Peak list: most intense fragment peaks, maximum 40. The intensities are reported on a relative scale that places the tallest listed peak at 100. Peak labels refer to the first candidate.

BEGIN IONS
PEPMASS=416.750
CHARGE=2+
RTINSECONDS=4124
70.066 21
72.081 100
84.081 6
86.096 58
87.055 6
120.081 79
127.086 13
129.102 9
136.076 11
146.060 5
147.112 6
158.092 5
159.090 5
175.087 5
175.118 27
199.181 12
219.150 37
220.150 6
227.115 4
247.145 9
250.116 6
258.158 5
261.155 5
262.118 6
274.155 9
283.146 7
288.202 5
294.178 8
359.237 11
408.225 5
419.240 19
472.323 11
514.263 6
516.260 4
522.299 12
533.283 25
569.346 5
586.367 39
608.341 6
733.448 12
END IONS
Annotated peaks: y1 +R (175.118); y2 +L (288.202); y3 +A (359.237); y4 +L (472.323); y5 +N (586.367); y6 +F (733.448); b2 +VF (247.145); y1-NH3 (158.092); y5-NH3 (569.346); a2 (219.150); int FN (262.118); V immonium (72.081); L/I immonium (86.096); N immonium (87.055); F immonium (120.081)
Best match: VFNLALR (good)
Molecular formula: C39H65N11O9; Bonds covered: 6 of 6; Source protein: Poly(A) polymerase (PAP1, P29468); Protein's organism: Saccharomyces cerevisiae; Observed mass: 831.485 Da; Order not fixed by the main ion series: none

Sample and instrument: Taxon: Saccharomyces cerevisiae. The sample: strain: S288c (ATCC 204508); material: tryptic digest of whole cells with spiked-in protein digests; spike-in mixture: sample 1. Digest: trypsin. Acquired on Q Exactive with HCD.